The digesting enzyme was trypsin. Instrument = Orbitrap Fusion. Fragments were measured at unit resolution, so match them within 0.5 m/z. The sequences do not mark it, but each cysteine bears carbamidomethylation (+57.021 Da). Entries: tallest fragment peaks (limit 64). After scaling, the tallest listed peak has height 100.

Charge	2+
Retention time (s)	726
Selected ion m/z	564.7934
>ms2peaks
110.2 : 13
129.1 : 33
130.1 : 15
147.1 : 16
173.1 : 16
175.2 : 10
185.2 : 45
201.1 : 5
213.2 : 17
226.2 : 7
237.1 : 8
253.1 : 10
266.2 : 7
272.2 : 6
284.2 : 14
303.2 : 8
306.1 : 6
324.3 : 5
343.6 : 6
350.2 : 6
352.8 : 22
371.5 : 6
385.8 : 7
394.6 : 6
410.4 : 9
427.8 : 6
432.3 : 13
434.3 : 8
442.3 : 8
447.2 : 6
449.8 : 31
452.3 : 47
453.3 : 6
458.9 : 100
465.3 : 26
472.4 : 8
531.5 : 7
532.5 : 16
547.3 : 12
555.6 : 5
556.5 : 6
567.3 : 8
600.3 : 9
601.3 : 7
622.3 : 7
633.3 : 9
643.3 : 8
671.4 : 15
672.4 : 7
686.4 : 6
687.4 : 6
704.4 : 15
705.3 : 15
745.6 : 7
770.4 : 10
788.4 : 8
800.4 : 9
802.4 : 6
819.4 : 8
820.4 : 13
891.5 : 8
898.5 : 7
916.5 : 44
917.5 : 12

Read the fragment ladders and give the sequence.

A precursor at m/z 564.7934 with charge 2+ means a neutral mass of 1127.572 Da.

y-ion series, C-terminus onward, starting at 19.018 (water plus a proton):
y1 147.1: +128.1 = K/Q
y2 284.2: +137.1 = H
y4 452.3: +168.1 = a gap (could be A + P, in either order)
y5 567.3: +115.0 = D
y6 704.4: +137.1 = H
y7 819.4: +115.0 = D
y8 916.5: +97.1 = P
From the last y ion to the intact peptide (MH+): 212.1 = a gap (could be D + P, or L/I + V, in either order)

Result: <gap 212.1>PDHD<gap 168.1>H(K/Q), incomplete where a mass is shown.

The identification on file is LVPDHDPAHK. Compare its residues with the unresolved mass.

- LV: calculated 212.152, observed 212.1
- PA: calculated 168.090, observed 168.1
Its calculated mass is 1127.572 Da, and the precursor gives 1127.572.

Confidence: 0.99
Interpreted peaks:
m/z 147.1: y1
m/z 284.2: y2
m/z 452.3: y4
m/z 567.3: y5
m/z 704.4: y6
m/z 352.8: y6^2+
m/z 819.4: y7
m/z 410.4: y7^2+
m/z 916.5: y8
m/z 458.9: y8^2+
m/z 213.2: b2
m/z 129.1: y1-H2O
m/z 266.2: y2-H2O
m/z 434.3: y4-H2O
m/z 686.4: y6-H2O
m/z 687.4: y6-NH3
m/z 802.4: y7-NH3
m/z 898.5: y8-H2O
m/z 449.8: y8-H2O^2+
m/z 185.2: a2
m/z 110.2: immonium H
m/z 453.3: y4 M+1
m/z 917.5: y8 M+1